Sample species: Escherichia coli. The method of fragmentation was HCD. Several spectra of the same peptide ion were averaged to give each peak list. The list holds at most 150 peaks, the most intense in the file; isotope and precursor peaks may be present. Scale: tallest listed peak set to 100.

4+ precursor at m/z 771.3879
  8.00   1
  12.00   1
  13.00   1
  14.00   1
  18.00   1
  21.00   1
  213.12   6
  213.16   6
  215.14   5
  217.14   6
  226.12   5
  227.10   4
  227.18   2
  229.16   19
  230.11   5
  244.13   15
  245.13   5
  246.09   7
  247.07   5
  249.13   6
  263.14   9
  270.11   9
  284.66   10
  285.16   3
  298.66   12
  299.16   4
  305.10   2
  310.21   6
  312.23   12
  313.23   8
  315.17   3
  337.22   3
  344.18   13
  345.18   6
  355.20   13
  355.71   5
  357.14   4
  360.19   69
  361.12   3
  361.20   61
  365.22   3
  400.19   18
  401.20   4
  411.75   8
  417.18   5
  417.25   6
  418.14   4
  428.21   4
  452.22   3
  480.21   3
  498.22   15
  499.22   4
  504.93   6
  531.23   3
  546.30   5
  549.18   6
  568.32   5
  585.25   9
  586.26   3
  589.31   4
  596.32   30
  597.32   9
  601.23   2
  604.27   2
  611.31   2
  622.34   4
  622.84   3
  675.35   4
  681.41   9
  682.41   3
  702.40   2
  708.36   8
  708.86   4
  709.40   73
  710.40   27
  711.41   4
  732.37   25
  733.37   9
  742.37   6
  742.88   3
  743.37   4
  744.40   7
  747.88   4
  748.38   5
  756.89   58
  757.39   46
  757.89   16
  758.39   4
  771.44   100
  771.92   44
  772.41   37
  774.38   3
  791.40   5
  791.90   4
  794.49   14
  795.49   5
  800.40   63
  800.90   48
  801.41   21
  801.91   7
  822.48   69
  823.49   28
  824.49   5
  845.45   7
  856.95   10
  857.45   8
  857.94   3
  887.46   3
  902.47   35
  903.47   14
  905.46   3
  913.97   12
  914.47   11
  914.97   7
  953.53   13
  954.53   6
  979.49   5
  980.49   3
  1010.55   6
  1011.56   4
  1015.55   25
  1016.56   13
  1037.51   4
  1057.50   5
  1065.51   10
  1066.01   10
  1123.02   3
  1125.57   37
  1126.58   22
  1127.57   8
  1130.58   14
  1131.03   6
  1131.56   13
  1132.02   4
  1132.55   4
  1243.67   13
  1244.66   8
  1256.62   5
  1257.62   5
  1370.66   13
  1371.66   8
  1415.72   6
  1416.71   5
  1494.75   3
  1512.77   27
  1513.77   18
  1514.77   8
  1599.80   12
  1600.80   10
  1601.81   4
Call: RENPVLIMGDMNISPGDLDIGIGEENRK - 0.99
Mods: none; Theoretical neutral mass: 3081.5223 Da; Intensity explained: 70%; Residues the ladder does not order: R1-N3, G16-D17, N26-K28
Fragment annotation: 417.25 (y3); 546.30 (y4); 675.35 (y5); 732.37 (y6); 845.45 (y7); 902.47 (y8); 1015.55 (y9); 1130.58 (y10); 1243.67 (y11); 622.34 (y11 2+); 1415.72 (y13); 708.36 (y13 2+); 1512.77 (y14); 756.89 (y14 2+); 504.93 (y14 3+); 1599.80 (y15); 800.40 (y15 2+); 856.95 (y16 2+); 913.97 (y17 2+); 979.49 (y18 2+); 1065.51 (y20 2+); 1131.03 (y21 2+); 400.19 (b3); 249.13 (b4 2+); 596.32 (b5); 298.66 (b5 2+); 709.40 (b6); 355.20 (b6 2+); 822.48 (b7); 411.75 (b7 2+); 953.53 (b8); 1010.55 (b9); 1125.57 (b10); 1256.62 (b11); 1370.66 (b12); 742.37 (b13 2+); 1494.75 (y14-H2O); 747.88 (y14-H2O 2+); 748.38 (y14-NH3 2+); 791.40 (y15-H2O 2+); 905.46 (y17-NH3 2+); 568.32 (a5); 681.41 (a6); 794.49 (a7); 213.16 (internal VL); 217.14 (internal IM-CO); 227.18 (internal LI); 245.13 (internal IM); 246.09 (internal MN); 247.07 (internal DM); 270.11 (internal PGD); 310.21 (internal PVL); 315.17 (internal NIS); 357.14 (internal SPGD); 361.12 (internal DMN); 417.18 (internal IMGD); 418.14 (internal GDMN); 498.22 (internal PGDLD); 611.31 (internal PGDLDI); 299.16 (b5 2+ 13C); 355.71 (b6 2+ 13C); 401.20 (b3 13C); 499.22 (internal PGDLD 13C); 597.32 (b5 13C); 622.84 (y11 2+ 13C); 682.41 (a6 13C); 708.86 (y13 2+ 13C); 710.40 (b6 13C); 711.41 (b6 13C2); 733.37 (y6 13C); 742.88 (b13 2+ 13C); 743.37 (b13 2+ 13C2); 757.39 (y14 2+ 13C); 757.89 (y14 2+ 13C2); 758.39 (y14 2+ 13C3); 791.90 (y15-H2O 2+ 13C); 795.49 (a7 13C); 800.90 (y15 2+ 13C); 801.41 (y15 2+ 13C2); 801.91 (y15 2+ 13C3); 823.49 (b7 13C); 824.49 (b7 13C2); 857.45 (y16 2+ 13C); 857.94 (y16 2+ 13C2); 903.47 (y8 13C); 914.47 (y17 2+ 13C); 914.97 (y17 2+ 13C2); 954.53 (b8 13C); 1011.56 (b9 13C); 1016.56 (y9 13C); 1066.01 (y20 2+ 13C); 1126.58 (b10 13C); 1127.57 (b10 13C2); 1244.66 (y11 13C); 1257.62 (b11 13C); 1371.66 (b12 13C); 1416.71 (y13 13C); 1513.77 (y14 13C); 1514.77 (y14 13C2); 1600.80 (y15 13C); 1601.81 (y15 13C2)